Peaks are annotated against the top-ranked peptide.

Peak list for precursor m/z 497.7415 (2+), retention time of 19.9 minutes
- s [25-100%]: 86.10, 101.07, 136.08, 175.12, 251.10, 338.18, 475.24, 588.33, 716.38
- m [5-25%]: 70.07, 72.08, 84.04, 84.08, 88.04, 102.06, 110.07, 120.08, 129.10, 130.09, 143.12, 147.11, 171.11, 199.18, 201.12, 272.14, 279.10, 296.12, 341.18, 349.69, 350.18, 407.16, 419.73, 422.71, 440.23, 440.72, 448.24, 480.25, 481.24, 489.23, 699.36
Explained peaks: Q-NH3 immonium at 84.04, L/I immonium at 86.10, a_1 at 88.04, Q immonium at 101.07, H immonium at 110.07, Y immonium at 136.08, y_1 at 175.12, a_2 at 251.10, b_2 at 279.10, y_2 at 338.18, y_5-NH3^2 at 350.18, b_3 at 407.16, y_6^2 at 440.23, y_3 at 475.24, parent-NH3^2 at 489.23, y_4 at 588.33, y_5-NH3 at 699.36, y_5 at 716.38
Interpretation: DYQLHYR
Reliability: firm
PTMs: none
Calculated monoisotopic mass: 993.4668 Da
Mass error: +1.6 ppm
Share of listed intensity explained: 69%
Protein match: Ig-like domain-containing protein (PSYICH_LOCUS13317, A0A9P0D3B4)
Location: 3859-3865
Measured neutral mass: 993.468 Da
Residues whose order the peaks leave open: none

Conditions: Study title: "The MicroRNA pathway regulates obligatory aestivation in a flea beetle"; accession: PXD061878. Biological source: Psylliodes chrysocephalus. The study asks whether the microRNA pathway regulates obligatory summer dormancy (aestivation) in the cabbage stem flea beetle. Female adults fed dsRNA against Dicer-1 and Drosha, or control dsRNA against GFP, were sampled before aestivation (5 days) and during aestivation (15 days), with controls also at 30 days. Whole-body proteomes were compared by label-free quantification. Sample conditions: material: whole body, adult females (pool of 4). Proteins were proteolysed with trypsin. Tandem mass spectra were obtained on Q Exactive by means of HCD fragmentation.